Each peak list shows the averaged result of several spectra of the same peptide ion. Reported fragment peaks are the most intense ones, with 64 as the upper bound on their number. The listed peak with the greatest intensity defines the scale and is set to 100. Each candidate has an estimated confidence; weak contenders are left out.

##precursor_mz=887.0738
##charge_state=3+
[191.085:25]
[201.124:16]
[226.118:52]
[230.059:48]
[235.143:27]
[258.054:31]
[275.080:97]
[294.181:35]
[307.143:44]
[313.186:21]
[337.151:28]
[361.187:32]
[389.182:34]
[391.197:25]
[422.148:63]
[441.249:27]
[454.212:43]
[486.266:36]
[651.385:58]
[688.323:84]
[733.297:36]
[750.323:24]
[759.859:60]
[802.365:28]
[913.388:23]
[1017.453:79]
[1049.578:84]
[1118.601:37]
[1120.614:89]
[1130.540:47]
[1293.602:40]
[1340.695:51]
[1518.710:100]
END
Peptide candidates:
1. C[+57.0215]NFTNLYVEPGAYLSQNPHFC[+57.0215]K (confidence 99%)
Modified residues: carbamidomethylation on C1 and carbamidomethylation on C21
Molecular formula: C119H171N31O35S2
Intensity explained: 61%
Source protein: Ribosomal RNA dihydrouridine synthase (rdsA, P37631)
Taxon: Escherichia coli
Order taken from the database: C1-N2, T4-L6, V8-E9, P10-A12, S15-Q16, P18-H19, C21-K22
Fragment matches: 201.12 [internal LS], 226.12 [internal PGA], 258.05 [b2-NH3], 275.08 [b2], 307.14 [y2], 389.18 [internal PGAY], 391.20 [internal NLY], 422.15 [b3], 454.21 [y3], 688.32 [y5], 733.30 [b6-NH3], 750.32 [b6], 759.86 [y13++], 802.37 [y6], 913.39 [b7], 1017.45 [y8], 1130.54 [y9], 1293.60 [y10], 1518.71 [y13]

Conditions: The sample comes from Escherichia coli. Ion dissociation was performed by HCD.